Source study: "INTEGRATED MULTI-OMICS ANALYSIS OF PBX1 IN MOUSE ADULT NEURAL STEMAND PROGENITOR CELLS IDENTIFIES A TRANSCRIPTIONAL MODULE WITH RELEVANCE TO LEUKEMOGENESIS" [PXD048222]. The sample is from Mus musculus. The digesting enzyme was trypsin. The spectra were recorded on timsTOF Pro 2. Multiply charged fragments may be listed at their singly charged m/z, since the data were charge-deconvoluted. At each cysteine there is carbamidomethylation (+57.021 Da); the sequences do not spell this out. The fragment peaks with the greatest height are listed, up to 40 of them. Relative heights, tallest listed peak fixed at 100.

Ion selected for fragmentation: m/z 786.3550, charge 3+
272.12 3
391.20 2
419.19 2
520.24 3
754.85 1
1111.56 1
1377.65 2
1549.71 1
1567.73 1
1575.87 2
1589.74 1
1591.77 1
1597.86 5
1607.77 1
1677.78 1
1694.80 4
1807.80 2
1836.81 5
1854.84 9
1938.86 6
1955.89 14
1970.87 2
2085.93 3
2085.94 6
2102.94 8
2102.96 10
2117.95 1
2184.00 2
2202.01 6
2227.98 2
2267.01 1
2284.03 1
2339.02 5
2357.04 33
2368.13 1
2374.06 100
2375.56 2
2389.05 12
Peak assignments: -
Best match: no confident match
Observed mass: 2356.043 Da